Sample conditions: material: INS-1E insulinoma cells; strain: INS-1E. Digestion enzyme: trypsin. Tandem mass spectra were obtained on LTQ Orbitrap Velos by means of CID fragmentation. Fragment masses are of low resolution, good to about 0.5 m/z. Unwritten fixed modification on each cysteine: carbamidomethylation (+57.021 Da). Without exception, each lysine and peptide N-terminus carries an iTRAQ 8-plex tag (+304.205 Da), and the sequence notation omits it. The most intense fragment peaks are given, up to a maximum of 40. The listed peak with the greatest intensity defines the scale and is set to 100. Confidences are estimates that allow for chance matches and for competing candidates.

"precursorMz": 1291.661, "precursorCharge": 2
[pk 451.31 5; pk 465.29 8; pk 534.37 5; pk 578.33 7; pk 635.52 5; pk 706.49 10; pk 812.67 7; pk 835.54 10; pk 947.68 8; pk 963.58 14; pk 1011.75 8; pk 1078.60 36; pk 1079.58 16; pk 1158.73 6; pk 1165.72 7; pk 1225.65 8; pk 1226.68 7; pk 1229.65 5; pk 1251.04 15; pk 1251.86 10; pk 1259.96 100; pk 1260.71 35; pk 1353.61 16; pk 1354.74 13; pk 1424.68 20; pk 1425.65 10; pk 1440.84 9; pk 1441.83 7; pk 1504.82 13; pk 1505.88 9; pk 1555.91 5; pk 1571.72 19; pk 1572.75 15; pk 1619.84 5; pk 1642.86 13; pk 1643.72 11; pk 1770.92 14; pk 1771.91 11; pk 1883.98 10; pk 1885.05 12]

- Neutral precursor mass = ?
  2581.307 Da, from (m/z − 1.00728) × 2.

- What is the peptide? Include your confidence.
  - CIQEQDFQAFAQLTM[Oxidation]K	99%

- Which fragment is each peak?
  {"1078.60": "b6+", "1424.68": "b9+", "1571.72": "b10+", "1079.58": "b6+ M+1", "1353.61": "b8+", "1572.75": "b10+ M+1", "963.58": "b5+", "1770.92": "b12+", "1642.86": "b11+", "1504.82": "y10+", "1354.74": "b8+ M+1", "1885.05": "b13+ M+1", "1643.72": "b11+ M+1", "1771.91": "b12+ M+1", "1883.98": "b13+", "1425.65": "b9+ M+1", "706.49": "b3+", "835.54": "b4+", "1505.88": "y10+ M+1", "1011.75": "y6+", "1225.65": "b7+", "465.29": "b1+", "578.33": "b2+", "812.67": "y4+", "1226.68": "b7+ M+1", "1158.73": "y7+", "1229.65": "y8+", "451.31": "y1+", "1619.84": "y11+"}

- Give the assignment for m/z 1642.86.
  The peak at m/z 1642.86 is the ion b11+, which here means the first 11 residues (CIQEQDFQAFA), charge 1+.

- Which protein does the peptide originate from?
  Diphosphomevalonate decarboxylase (Mvd, Q62967, Rattus norvegicus), residues 244 to 259.

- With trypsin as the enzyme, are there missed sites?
  None were missed.

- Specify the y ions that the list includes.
  y1, y4, y6, y7, y8, y10 and y11.